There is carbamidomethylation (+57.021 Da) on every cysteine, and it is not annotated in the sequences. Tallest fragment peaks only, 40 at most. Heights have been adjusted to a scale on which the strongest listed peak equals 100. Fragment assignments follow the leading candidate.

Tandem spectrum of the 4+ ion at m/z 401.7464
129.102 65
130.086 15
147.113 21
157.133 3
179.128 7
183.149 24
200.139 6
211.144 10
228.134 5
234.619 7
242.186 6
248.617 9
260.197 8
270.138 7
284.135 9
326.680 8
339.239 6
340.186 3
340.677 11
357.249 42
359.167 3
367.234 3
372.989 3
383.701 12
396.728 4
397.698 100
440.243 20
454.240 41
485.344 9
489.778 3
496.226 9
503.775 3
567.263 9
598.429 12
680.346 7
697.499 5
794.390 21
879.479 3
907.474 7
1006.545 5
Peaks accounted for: y1 +K at 147.113 | y2 +I at 260.197 | y3 +P at 357.249 | y3++ at 179.128 | y4 +K at 485.344 | y5 +L at 598.429 | y6 +V at 697.499 | y13++++ at 372.989 | b3 +DSR at 359.167 | b4 +H at 496.226 | b4++ at 248.617 | b5 +A at 567.263 | b5++ at 284.135 | b6 +L at 680.346 | b6++ at 340.677 | b7 +N at 794.390 | b7++ at 397.698 | b8 +L at 907.474 | b8++ at 454.240 | b9 +V at 1006.545 | b9++ at 503.775 | y1-H2O at 129.102 | y1-NH3 at 130.086 | y2-H2O at 242.186 | y3-H2O at 339.239 | a8 at 879.479 | internal PI-CO at 183.149 | internal LN-CO at 200.139 | internal PI at 211.144 | internal LN at 228.134
Plausible peptides:
1. DSRHALNLVLKPIK (confidence 0.99)
Modified residues: none | Monoisotopic mass: 1602.9570 Da | Explained intensity: 87% | Cleavages seen: 12 of 13 | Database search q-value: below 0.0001 | Protein's organism: Trichoplusia ni

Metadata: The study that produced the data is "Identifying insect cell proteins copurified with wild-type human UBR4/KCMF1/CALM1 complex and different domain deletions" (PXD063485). The sample was taken from Trichoplusia ni. Sample conditions: strain: High Five cells; material: purified recombinant human UBR4/KCMF1/CALM1 complex with copurified insect proteins; extract: HisTrap affinity and size-exclusion purification. The peptides result from digestion with trypsin. MS/MS on Orbitrap Exploris 480, fragmentation by HCD.